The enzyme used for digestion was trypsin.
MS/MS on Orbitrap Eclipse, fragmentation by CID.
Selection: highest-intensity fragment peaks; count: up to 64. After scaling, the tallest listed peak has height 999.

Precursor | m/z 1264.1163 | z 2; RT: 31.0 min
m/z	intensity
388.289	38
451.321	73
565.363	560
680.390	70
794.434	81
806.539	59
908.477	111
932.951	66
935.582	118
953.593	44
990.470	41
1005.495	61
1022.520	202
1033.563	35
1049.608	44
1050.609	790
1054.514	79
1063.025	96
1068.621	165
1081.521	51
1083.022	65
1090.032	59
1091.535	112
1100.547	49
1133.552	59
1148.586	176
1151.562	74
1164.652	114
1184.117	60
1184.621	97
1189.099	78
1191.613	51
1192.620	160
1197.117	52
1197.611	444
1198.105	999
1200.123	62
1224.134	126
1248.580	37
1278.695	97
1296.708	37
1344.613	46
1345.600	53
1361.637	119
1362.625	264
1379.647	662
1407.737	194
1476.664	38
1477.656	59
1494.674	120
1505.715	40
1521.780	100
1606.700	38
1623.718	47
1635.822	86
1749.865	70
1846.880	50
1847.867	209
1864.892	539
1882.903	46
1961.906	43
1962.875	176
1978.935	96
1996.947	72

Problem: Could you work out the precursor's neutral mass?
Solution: Taking the proton mass 1.00728 off the m/z and then multiplying by 2 gives 2526.218 Da.

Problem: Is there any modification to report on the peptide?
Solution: Yes, report a TMTpro tag on the N-terminus, phosphorylation on S1, a TMTpro tag on K2 and a TMTpro tag on K13.

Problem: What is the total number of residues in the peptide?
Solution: The peptide is 13 residues long.

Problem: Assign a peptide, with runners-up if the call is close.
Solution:
1) (tmtpro)-S(ph)K(tmtpro)EDNNENNNDNK(tmtpro) (prob. 0.99)

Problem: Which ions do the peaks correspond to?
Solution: 451.32 y1 | 565.36 y2 | 680.39 y3 | 794.43 y4 | 806.54 b2-H3PO4 | 908.48 y5 | 932.95 b11-H3PO4²⁺ | 935.58 b3-H3PO4 | 1005.50 y6-NH3 | 1022.52 y6 | 1033.56 b3 | 1050.61 b4-H3PO4 | 1133.55 y7-H2O | 1148.59 b4 | 1151.56 y7 | 1164.65 b5-H3PO4 | 1248.58 y8-NH3 | 1278.70 b6-H3PO4 | 1361.64 y9-H2O | 1362.63 y9-NH3 | 1379.65 y9 | 1407.74 b7-H3PO4 | 1476.66 y10-H2O | 1477.66 y10-NH3 | 1494.67 y10 | 1505.72 b7 | 1521.78 b8-H3PO4 | 1606.70 y11-NH3 | 1623.72 y11 | 1635.82 b9-H3PO4 | 1749.87 b10-H3PO4 | 1864.89 b11-H3PO4 | 1962.88 b11 | 1978.94 b12-H3PO4

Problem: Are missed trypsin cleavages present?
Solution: Missed after K2; count 1.